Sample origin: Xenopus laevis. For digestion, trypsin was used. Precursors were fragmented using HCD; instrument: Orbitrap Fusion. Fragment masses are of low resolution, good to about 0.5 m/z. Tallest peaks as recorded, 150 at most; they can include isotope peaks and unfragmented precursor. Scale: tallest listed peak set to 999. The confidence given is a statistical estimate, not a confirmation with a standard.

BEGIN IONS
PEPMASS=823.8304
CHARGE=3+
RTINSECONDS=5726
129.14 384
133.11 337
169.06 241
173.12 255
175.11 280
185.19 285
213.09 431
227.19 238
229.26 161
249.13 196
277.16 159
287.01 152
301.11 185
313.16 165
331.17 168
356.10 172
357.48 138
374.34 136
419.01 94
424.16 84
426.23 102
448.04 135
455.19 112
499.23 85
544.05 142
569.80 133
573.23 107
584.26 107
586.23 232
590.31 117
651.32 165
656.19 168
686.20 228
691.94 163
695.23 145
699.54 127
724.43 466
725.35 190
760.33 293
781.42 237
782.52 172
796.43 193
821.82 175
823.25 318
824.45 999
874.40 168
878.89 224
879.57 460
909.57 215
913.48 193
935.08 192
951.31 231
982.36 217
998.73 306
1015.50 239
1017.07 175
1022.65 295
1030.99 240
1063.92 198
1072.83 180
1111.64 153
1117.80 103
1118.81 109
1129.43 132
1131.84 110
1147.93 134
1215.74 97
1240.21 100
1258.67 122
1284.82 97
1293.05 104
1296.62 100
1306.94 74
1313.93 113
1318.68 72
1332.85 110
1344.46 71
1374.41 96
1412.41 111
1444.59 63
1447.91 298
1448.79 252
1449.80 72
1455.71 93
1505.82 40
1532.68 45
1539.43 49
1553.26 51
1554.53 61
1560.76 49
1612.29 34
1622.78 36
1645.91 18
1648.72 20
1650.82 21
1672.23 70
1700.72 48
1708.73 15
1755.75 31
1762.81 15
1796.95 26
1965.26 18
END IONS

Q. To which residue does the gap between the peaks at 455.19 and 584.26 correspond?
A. The separation is 129.07, consistent with glutamate (E) at residue mass 129.04.

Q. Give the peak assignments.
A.
y1 +R: 175.11
y7: 781.42
y13: 1447.91
y16 2+ +PVL: 878.89
y19 2+ +EEE: 1072.83
y20 2+ +L: 1129.43
b2 +VL: 213.09
b4 +LE: 455.19
b5 +E: 584.26
b6 2+ +E: 357.48
b21 2+: 1147.93
y10-H2O: 1117.80
y10-NH3: 1118.81
y12-H2O: 1332.85
b11-H2O: 1215.74
a2: 185.19
y13 2+ or b13 2+: 724.43
y8 or b8: 909.57
y9 or b9: 1022.65
y13 isotope: 1448.79

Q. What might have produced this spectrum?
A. VLLEEEPVLPNTIIKSPVPLLR - confident, 99%

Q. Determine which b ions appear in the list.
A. b2, b4, b5, b6 and b21.